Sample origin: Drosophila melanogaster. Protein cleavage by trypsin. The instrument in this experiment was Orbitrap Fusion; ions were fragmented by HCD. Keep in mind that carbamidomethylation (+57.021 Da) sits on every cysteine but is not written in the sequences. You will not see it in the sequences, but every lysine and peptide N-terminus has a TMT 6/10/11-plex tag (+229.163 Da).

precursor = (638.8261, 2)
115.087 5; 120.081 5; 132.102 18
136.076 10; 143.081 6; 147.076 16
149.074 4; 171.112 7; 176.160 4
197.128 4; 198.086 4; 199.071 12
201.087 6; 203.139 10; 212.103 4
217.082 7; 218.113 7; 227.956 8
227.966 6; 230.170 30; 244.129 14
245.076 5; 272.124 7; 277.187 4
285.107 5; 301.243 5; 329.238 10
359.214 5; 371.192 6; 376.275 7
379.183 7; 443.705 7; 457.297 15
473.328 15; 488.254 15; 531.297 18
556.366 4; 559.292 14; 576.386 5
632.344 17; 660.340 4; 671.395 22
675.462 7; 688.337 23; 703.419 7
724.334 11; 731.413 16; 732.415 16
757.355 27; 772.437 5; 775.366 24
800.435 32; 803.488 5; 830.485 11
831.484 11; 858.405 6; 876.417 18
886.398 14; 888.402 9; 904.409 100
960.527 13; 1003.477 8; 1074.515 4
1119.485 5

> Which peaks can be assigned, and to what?
132.102: y1 +L
203.139: y2 +A
359.214: b1 +E
488.254: b2 +E
559.292: b3 +A
688.337: b4 +E
775.366: b5 +S
904.409: b6 +E
1003.477: b7 +V
1074.515: b8 +A
757.355: b5-H2O
886.398: b6-H2O
531.297: a3
660.340: a4
876.417: a6
371.192: EVAA internal
230.170: tag ion

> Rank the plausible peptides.
EEAESEVAAL
Estimated probability: 99%